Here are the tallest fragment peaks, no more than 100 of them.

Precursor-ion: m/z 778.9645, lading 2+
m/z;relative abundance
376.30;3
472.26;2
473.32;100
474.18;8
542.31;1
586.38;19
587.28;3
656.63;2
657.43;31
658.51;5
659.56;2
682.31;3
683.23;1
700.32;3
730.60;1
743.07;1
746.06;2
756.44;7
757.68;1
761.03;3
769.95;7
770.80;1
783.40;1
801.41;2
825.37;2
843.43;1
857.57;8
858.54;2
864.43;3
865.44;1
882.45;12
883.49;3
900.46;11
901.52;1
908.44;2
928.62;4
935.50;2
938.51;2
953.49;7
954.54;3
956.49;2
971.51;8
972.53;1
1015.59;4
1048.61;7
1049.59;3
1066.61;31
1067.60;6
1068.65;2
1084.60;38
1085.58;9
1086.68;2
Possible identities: {"LQTQASATVAIPK[+229.1629]": "99%"}
Modified residues: a TMT 6/10/11-plex tag on K13; Cleavages seen: 8 of 12; Measured neutral mass: 1555.914 Da
Marked peaks: 473.32 [y2+], 1084.60 [b11+], 1066.61 [b11-H2O+], 657.43 [y4+], 586.38 [y3+], 882.45 [b9-H2O+], 900.46 [b9+], 1085.58 [b11+ 13C], 971.51 [b10+], 857.57 [y6+], 474.18 [y2+ 13C], 769.95 [precursor-H2O++], 953.49 [b10-H2O+], 756.44 [y5+], 928.62 [y7+], 1015.59 [y8+], 587.28 [y3+ 13C], 682.31 [b7-H2O+], 700.32 [b7+], 376.30 [y1+], 801.41 [b8+], 858.54 [y6+ 13C], 901.52 [b9+ 13C], 972.53 [b10+ 13C]

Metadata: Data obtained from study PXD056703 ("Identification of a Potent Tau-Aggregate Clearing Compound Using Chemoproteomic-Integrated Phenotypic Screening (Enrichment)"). Species of origin: Homo sapiens. Sample details: strain: SH-SY5Y; material: cell lysate; extract: streptavidin enrichment of probe-labelled proteins. The peptides result from digestion with trypsin. For these measurements the instrument was Orbitrap Fusion Lumos and fragmentation was done by CID. MS2 resolution: low (0.5 m/z tolerance).